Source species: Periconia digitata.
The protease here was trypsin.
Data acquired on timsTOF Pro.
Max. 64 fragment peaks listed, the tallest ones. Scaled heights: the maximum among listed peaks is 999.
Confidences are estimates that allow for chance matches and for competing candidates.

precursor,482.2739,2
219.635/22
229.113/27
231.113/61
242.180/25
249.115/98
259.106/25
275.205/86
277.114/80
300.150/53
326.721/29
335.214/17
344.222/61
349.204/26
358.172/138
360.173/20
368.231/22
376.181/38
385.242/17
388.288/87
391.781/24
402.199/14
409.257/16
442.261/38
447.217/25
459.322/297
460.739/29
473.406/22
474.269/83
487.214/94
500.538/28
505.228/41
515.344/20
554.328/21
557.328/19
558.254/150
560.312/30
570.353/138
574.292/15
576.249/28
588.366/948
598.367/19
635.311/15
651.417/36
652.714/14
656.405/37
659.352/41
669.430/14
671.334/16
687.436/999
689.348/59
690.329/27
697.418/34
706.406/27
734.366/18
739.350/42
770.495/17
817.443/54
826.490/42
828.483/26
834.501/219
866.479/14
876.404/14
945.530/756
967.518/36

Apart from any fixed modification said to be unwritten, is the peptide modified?
Negative.

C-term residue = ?
Lysine [K].

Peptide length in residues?
A total of 8 residues.

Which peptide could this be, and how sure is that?
- EFVEAIKK - 99%

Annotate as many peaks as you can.
687.436	y6
588.366	y5
459.322	y4
834.501	y7
558.254	b5-H2O
570.353	y5-H2O
358.172	b3-H2O
487.214	b4-H2O
388.288	y3
275.205	y2
277.114	b2
344.222	y6 2+
689.348	b6
817.443	b7
300.150	internal-VEA
505.228	b4
442.261	internal-EAIK
376.181	b3
447.217	internal-FVEA
259.106	b2-H2O
335.214	y6-H2O 2+
671.334	b6-H2O
669.430	y6-H2O

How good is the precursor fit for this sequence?
We calculate m/z 482.2791, so the error is -10.8 ppm.

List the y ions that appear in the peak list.
y2, y3, y4, y5, y6 and y7.

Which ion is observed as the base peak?
What appears at m/z 687.436 is y6, namely the last 6 residues (VEAIKK), charge 1+.

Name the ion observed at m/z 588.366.
Peak m/z 588.366 -> y5: the last 5 residues (EAIKK), charge 1+.